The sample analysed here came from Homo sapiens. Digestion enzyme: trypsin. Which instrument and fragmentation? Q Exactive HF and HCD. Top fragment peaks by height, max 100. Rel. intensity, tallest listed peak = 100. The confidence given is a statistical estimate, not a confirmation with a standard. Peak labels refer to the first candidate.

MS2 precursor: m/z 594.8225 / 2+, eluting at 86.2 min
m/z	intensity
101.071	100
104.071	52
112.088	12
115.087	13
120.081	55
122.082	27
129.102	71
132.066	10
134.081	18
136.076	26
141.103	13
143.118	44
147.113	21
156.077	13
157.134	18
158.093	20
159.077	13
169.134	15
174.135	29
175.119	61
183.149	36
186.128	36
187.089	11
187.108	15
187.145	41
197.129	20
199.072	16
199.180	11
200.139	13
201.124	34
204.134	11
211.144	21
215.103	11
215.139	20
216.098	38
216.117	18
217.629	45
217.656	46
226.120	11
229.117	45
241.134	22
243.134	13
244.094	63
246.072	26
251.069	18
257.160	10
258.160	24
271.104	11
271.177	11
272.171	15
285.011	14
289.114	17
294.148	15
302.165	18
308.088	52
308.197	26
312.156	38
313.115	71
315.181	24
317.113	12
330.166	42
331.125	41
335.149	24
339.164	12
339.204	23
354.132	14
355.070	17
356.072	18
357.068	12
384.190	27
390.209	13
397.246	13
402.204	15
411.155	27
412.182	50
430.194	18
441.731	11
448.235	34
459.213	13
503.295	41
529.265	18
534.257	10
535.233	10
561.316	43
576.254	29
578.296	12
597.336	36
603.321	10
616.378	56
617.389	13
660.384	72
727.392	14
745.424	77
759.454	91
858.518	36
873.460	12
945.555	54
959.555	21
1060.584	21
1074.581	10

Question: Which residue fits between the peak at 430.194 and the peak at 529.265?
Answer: That is a gap of 99.071, so it matches valine (V) (residue mass 99.068).

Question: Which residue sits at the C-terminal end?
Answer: The residue is arginine (R).

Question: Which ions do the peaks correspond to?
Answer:
101.07 a1
112.09 imm R-NH3
158.09 y1-NH3
175.12 y1
216.10 a2
244.09 b2
313.12 b3-H2O
331.13 b3
335.15 y2
412.18 b4-H2O
430.19 b4
448.24 y3
529.27 b5
561.32 y4
660.38 y5
759.45 y6
858.52 y7
945.56 y8
1060.58 y9

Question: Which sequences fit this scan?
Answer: [Carbamidomethyl]-ADSVVVLLC[Carbamidomethyl]R, probability 0.90